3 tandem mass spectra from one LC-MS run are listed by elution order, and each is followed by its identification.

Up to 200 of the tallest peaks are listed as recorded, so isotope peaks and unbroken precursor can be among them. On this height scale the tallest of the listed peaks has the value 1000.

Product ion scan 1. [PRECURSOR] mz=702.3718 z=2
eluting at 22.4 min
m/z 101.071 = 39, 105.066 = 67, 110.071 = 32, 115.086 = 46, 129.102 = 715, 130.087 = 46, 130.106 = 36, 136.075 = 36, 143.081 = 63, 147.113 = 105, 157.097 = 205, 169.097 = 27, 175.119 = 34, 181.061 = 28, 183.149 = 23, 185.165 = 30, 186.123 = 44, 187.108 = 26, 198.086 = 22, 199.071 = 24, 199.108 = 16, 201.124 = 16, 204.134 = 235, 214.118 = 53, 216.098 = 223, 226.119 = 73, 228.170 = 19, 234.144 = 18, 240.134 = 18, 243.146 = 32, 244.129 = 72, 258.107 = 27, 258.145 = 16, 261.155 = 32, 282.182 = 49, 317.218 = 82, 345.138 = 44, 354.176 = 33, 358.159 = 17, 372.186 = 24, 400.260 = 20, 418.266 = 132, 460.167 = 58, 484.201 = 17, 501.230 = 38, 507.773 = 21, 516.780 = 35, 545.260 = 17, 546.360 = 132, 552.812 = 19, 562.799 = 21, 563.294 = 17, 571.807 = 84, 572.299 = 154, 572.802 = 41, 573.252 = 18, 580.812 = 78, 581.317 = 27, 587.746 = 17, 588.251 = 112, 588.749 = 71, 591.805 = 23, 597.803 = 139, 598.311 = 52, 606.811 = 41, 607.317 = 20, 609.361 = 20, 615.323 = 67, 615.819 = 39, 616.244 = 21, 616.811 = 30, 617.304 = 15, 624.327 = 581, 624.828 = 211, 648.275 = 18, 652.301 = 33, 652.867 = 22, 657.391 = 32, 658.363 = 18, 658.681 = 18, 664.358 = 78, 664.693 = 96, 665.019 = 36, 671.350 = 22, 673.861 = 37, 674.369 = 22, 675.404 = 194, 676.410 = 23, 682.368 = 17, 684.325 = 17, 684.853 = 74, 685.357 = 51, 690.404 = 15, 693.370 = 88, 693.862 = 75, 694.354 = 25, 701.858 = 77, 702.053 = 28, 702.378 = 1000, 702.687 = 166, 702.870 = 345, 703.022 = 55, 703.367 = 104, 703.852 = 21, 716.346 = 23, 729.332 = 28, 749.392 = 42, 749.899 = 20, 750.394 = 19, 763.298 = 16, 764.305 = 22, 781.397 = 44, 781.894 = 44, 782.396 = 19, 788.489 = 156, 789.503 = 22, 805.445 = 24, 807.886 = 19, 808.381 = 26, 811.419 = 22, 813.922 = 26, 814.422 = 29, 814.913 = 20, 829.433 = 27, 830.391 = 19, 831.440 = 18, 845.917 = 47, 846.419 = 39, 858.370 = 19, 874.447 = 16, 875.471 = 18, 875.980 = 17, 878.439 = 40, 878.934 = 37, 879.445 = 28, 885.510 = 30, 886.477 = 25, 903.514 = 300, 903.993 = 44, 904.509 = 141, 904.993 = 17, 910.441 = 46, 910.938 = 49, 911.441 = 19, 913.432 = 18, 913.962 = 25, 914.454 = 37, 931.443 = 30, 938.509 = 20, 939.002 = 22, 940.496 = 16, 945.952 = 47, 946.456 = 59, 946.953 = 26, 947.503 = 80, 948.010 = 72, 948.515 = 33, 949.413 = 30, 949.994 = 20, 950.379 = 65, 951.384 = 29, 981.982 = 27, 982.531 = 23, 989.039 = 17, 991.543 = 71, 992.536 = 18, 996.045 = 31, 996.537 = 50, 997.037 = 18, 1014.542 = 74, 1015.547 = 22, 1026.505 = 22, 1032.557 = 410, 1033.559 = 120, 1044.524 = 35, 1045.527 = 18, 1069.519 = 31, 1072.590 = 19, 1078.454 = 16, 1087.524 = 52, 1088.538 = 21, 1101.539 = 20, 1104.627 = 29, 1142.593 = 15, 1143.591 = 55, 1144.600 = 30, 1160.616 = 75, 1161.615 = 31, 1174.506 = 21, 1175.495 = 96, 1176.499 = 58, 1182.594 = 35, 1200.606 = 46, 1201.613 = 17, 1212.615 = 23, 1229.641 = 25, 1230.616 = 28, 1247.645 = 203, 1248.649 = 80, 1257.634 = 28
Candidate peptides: {"GVSQEDIEKTLGK": "99%"}
Share of listed intensity explained: 50% | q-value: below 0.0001 | Protein: ROK family protein (Amuc_0590, B2UPF0) | Residues: 234-246
Peaks accounted for:
* 101.071 = imm(Q)
* 129.102 = a2
* 130.087 = y1-NH3
* 130.106 = a2+i
* 147.113 = y1
* 157.097 = b2
* 186.123 = y2-H2O
* 187.108 = y2-NH3
* 198.086 = internal-SQ-H2O
* 204.134 = y2
* 216.098 = internal-SQ
* 226.119 = b3-H2O
* 240.134 = internal-EK-H2O
* 244.129 = b3
* 258.107 = internal-QE
* 258.145 = internal-EK
* 317.218 = y3
* 345.138 = internal-SQE
* 354.176 = b4-H2O
* 358.159 = internal-EDI
* 372.186 = b4
* 418.266 = y4
* 460.167 = internal-SQED
* 484.201 = b5-NH3
* 501.230 = b5
* 507.773 = y9-H2O(2+)
* 516.780 = y9(2+)
* 546.360 = y5
* 571.807 = y10-H2O(2+)
* 572.299 = y10-NH3(2+)
* 572.802 = y10-NH3(2+)+i
* 580.812 = y10(2+)
* 581.317 = y10(2+)+i
* 591.805 = b11-H2O(2+)
* 615.323 = y11-H2O(2+)
* 624.327 = y11(2+)
* 624.828 = y11(2+)+i
* 657.391 = y6-H2O
* 673.861 = y12(2+)
* 674.369 = y12(2+)+i
* 675.404 = y6
* 676.410 = y6+i
* 693.370 = parent-H2O(2+)
* 693.862 = parent-NH3(2+)
* 788.489 = y7
* 885.510 = y8-H2O
* 903.514 = y8
* 1014.542 = y9-H2O
* 1015.547 = y9-H2O+i
* 1032.557 = y9
* 1033.559 = y9+i
* 1069.519 = b10-H2O
* 1087.524 = b10
* 1143.591 = y10-NH3
* 1144.600 = y10-NH3+i
* 1160.616 = y10
* 1161.615 = y10+i
* 1182.594 = b11-H2O
* 1200.606 = b11
* 1201.613 = b11+i
* 1229.641 = y11-H2O
* 1230.616 = y11-NH3
* 1247.645 = y11
* 1248.649 = y11+i
* 1257.634 = b12

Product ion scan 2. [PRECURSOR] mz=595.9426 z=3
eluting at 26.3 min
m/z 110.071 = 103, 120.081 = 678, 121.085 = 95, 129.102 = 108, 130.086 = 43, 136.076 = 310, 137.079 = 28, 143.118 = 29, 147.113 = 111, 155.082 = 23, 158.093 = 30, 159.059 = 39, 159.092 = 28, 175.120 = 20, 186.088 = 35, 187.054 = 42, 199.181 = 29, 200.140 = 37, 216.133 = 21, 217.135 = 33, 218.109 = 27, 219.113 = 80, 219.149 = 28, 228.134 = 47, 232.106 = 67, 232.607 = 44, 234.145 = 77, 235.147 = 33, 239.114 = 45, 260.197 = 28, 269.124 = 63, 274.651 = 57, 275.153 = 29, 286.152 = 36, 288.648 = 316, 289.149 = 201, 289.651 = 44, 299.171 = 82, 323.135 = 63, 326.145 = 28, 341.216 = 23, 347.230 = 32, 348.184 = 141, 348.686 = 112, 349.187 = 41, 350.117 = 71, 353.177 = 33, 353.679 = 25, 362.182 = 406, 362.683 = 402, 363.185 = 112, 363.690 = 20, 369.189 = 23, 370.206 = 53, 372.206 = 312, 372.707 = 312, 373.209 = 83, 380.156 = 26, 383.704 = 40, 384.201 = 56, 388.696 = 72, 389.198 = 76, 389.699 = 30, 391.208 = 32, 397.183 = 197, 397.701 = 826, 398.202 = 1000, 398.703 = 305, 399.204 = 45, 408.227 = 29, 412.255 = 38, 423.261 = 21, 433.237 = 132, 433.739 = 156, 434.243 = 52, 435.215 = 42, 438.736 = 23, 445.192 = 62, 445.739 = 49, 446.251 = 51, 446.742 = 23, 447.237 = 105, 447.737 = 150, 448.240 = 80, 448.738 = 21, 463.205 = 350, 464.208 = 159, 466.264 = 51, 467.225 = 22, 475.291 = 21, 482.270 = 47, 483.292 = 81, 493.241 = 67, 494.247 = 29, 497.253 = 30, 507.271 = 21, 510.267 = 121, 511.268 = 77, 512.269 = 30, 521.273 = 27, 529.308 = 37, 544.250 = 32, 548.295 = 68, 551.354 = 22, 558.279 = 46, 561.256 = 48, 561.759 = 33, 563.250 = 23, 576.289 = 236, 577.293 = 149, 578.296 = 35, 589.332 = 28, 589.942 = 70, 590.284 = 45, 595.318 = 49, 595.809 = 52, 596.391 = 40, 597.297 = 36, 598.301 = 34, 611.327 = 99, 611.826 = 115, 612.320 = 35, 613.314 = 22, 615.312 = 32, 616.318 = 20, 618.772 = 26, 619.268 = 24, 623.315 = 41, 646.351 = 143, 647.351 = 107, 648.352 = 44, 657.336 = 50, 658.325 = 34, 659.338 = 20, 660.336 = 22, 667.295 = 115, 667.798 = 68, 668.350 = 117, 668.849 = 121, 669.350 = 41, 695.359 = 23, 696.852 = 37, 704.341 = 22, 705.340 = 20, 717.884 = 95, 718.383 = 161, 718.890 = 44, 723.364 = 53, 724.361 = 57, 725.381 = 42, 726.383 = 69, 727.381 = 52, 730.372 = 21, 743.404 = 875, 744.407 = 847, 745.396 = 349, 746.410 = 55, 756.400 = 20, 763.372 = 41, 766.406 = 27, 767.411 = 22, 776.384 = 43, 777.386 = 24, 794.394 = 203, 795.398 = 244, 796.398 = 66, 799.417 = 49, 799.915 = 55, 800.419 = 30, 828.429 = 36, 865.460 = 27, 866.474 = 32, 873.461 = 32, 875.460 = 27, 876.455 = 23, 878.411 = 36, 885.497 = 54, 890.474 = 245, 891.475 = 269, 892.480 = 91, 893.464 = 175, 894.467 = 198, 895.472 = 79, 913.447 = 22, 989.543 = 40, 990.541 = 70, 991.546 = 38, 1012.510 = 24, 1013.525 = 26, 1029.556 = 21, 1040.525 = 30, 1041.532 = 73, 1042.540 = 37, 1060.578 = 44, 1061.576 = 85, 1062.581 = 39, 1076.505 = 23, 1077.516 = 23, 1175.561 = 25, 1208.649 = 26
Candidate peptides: {"QPNIPDGWDDEKCIR": "90%"}
Share of listed intensity explained: 4% | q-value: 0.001 | Protein: exo-alpha-sialidase (Amuc_0625, B2UPI5) | Residues: 151-165
Peaks accounted for:
* 158.093 = y1-NH3
* 159.092 = imm(W)
* 175.120 = y1
* 323.135 = b3-NH3
* 391.208 = y3
* 561.256 = y9(2+)
* 561.759 = y9(2+)+i
* 589.942 = parent-H2O(3+)
* 618.772 = y10(2+)
* 619.268 = y10(2+)+i
* 667.295 = y11(2+)
* 667.798 = y11(2+)+i
* 704.341 = b7-H2O
* 705.340 = b7-H2O+i
* 763.372 = y6
* 878.411 = y7
Probably co-isolated: HTSHLFAVFPGNQISK (3+, m/z 594.98): y1 147.113, y2 234.145, b2 239.114, b3 326.145, y3 347.230, b4 463.205, y4 475.291, b5 576.289, y5 589.332, y6 646.351, y7 743.404, b7 794.394, y8 890.474, b8 893.464, y9 989.543, b9 1040.525, y10 1060.578

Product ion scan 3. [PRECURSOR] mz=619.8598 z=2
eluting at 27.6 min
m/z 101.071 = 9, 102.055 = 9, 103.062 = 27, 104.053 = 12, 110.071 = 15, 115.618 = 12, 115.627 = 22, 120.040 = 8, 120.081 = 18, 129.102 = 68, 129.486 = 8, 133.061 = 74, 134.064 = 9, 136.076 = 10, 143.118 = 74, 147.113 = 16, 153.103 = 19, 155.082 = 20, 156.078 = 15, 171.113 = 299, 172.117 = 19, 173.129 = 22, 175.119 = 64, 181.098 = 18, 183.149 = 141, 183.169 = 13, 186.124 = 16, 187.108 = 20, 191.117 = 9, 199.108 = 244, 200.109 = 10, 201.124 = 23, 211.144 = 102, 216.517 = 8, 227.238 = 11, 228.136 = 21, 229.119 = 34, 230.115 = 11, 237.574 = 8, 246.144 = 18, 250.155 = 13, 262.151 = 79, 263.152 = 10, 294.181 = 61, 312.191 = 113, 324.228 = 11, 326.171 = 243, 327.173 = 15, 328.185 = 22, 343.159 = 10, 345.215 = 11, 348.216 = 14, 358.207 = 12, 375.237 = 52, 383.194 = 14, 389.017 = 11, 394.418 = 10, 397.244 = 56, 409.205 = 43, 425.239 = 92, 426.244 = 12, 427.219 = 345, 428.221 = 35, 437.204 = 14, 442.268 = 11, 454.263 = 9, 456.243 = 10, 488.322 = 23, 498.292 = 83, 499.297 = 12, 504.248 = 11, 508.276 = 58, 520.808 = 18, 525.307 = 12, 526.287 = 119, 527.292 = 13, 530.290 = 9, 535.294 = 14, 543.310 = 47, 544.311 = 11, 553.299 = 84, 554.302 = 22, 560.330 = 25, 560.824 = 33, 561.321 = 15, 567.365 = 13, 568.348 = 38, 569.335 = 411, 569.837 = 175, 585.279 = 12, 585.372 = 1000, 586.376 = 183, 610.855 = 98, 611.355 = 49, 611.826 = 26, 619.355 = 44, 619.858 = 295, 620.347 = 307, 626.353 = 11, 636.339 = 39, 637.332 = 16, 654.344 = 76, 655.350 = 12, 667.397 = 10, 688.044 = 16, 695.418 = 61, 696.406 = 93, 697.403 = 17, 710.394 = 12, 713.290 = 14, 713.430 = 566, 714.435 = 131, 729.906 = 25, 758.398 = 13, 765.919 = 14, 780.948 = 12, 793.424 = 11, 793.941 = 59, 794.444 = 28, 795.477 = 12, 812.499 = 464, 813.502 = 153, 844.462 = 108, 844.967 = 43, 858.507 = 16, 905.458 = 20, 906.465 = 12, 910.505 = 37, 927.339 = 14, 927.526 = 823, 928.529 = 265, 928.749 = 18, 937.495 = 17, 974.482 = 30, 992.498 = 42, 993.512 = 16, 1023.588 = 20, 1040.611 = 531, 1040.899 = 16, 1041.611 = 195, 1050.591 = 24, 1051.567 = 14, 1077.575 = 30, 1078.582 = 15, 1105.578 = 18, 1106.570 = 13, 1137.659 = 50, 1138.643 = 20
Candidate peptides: {"TPLDVQPIISR": "99%"}
Share of listed intensity explained: 82% | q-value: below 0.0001 | Protein: Carboxyl transferase (Amuc_0201, B2UM96) | Residues: 283-293
Peaks accounted for:
* 101.071 = imm(Q)
* 171.113 = a2
* 172.117 = a2+i
* 173.129 = internal-IS-CO
* 175.119 = y1
* 181.098 = b2-H2O
* 183.149 = internal-PL-CO
* 199.108 = b2
* 200.109 = b2+i
* 201.124 = internal-IS
* 211.144 = internal-PL
* 228.136 = internal-VQ
* 229.119 = internal-LD
* 262.151 = y2
* 263.152 = y2+i
* 294.181 = b3-H2O
* 312.191 = b3
* 324.228 = internal-PII
* 326.171 = internal-PLD
* 327.173 = internal-PLD+i
* 328.185 = internal-LDV
* 343.159 = internal-DVQ
* 348.216 = y6-H2O(2+)
* 358.207 = y3-NH3
* 375.237 = y3
* 409.205 = b4-H2O
* 425.239 = internal-PLDV
* 426.244 = internal-PLDV+i
* 427.219 = b4
* 428.221 = b4+i
* 456.243 = internal-LDVQ
* 488.322 = y4
* 498.292 = a5
* 499.297 = a5+i
* 508.276 = b5-H2O
* 520.808 = y9(2+)
* 526.287 = b5
* 527.292 = b5+i
* 553.299 = internal-PLDVQ
* 554.302 = internal-PLDVQ+i
* 560.330 = y10-H2O(2+)
* 560.824 = y10-NH3(2+)
* 561.321 = y10-NH3(2+)+i
* 567.365 = y5-H2O
* 568.348 = y5-NH3
* 569.335 = y10(2+)
* 569.837 = y10(2+)+i
* 585.372 = y5
* 586.376 = y5+i
* 610.855 = parent-H2O(2+)
* 611.355 = parent-H2O(2+)+i
* 619.858 = parent(2+)
* 626.353 = a6
* 636.339 = b6-H2O
* 654.344 = b6
* 655.350 = b6+i
* 695.418 = y6-H2O
* 696.406 = y6-NH3
* 697.403 = y6-NH3+i
* 713.430 = y6
* 714.435 = y6+i
* 795.477 = y7-NH3
* 812.499 = y7
* 813.502 = y7+i
* 910.505 = y8-NH3
* 927.526 = y8
* 928.529 = y8+i
* 1023.588 = y9-NH3
* 1040.611 = y9
* 1041.611 = y9+i
* 1137.659 = y10

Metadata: Sample species: Akkermansia muciniphila ATCC BAA-835. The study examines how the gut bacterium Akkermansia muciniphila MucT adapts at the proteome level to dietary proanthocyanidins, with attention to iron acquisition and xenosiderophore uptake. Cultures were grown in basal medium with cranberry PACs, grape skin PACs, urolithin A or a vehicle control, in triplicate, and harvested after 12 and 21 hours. Digestion protease: trypsin. Mass spectrometer Orbitrap Exploris 480, fragmentation HCD.